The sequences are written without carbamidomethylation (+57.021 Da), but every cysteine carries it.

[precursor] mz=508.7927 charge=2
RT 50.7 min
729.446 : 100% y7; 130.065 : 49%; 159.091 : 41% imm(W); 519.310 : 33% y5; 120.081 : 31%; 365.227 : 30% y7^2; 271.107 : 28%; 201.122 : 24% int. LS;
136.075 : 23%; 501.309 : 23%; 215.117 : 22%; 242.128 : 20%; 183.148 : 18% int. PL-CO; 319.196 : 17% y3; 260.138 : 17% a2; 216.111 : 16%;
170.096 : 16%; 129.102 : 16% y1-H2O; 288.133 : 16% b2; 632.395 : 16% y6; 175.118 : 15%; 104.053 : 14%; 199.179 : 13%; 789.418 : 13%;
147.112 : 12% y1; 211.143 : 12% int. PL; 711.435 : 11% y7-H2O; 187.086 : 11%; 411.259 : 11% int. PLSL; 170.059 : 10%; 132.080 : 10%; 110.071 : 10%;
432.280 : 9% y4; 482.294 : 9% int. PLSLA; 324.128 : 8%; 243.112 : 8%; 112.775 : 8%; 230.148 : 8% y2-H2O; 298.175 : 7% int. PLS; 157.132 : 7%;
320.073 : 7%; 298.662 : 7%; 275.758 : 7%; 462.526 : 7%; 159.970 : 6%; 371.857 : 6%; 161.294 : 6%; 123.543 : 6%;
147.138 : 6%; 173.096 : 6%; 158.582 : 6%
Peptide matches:
1. WTPLSLATK (confidence 0.99)
Bond coverage: 6 of 8; Order not shown by the fragments: W1-T2, A7-T8

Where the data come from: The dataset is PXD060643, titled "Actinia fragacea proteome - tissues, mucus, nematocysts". The biological source of the sample is Actinia fragacea. Conditions of this sample: extract: SDT buffer protein extract, trypsin digest. The protein sample was treated with trypsin for digestion. Data acquired on Q Exactive HF.